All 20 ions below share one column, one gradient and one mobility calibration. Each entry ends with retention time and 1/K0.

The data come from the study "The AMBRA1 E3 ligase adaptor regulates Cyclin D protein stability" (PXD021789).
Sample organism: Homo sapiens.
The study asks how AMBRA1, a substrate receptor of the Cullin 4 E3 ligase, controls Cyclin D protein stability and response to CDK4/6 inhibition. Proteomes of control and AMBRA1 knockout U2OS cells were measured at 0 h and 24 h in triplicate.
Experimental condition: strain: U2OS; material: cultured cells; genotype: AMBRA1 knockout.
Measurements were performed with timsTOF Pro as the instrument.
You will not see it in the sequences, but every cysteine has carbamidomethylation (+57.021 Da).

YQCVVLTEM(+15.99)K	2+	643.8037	13.1	0.963
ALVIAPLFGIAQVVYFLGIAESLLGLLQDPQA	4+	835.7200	47.7	1.083
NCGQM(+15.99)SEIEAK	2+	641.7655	1.1	0.961
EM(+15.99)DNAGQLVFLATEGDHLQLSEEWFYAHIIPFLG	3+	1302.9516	45.8	1.212
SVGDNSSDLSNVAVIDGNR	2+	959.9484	18.1	1.139
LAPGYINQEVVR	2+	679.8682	17.0	0.982
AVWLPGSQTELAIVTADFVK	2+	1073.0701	36.4	1.232
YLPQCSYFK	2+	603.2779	16.7	0.903
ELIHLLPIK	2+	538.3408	23.2	0.891
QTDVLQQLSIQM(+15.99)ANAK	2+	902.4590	21.0	1.121
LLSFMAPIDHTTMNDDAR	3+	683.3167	24.0	0.875
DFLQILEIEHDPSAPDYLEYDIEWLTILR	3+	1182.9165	46.5	1.161
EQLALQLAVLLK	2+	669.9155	33.0	0.997
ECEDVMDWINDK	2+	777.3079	23.2	1.020
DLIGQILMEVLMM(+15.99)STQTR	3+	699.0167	47.1	0.961
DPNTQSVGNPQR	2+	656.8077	4.1	0.921
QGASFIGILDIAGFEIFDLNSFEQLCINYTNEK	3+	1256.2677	47.0	1.163
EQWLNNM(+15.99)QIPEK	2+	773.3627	16.4	1.033
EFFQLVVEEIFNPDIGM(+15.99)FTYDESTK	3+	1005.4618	44.2	1.050
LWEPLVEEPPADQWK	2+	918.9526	26.7	1.122